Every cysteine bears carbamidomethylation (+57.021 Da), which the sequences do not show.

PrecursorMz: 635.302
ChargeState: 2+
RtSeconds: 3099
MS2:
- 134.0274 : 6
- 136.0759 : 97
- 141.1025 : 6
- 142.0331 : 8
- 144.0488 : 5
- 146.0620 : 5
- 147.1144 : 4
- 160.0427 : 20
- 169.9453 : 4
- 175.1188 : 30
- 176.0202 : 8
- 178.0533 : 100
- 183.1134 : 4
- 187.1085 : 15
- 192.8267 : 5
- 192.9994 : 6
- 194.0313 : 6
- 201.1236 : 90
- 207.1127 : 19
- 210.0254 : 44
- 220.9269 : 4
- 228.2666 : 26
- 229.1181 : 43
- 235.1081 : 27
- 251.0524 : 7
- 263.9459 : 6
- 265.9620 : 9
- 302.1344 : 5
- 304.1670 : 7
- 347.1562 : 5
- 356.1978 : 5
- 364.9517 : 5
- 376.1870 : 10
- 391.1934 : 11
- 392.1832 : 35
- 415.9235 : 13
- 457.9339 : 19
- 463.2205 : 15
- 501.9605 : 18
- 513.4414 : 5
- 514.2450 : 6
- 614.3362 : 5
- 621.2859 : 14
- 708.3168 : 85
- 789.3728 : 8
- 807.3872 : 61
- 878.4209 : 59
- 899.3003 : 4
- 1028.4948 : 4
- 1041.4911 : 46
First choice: DIYAVSTETDR 0.99
Formula: C53H84N14O22
Monoisotopic mass: 1268.5885 Da
Intensity explained: 62%
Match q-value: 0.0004
Precursor neutral mass: 1268.589 Da
Residues the ladder does not order: D1-I2, T7-E8, T9-D10
Matched peaks: 175.12: y(1) | 391.19: y(3) | 621.29: y(5) | 708.32: y(6) | 807.39: y(7) | 878.42: y(8) | 1041.49: y(9) | 229.12: b(2) | 392.18: b(3) | 463.22: b(4) | 789.37: y(7)-H2O | 201.12: a(2) | 187.11: internal VS | 207.11: internal YA-CO | 235.11: internal YA | 136.08: immonium Y

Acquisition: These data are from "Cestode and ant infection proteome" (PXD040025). This one is from Temnothorax nylanderi. Digestion: trypsin. These are HCD spectra acquired on Q Exactive HF.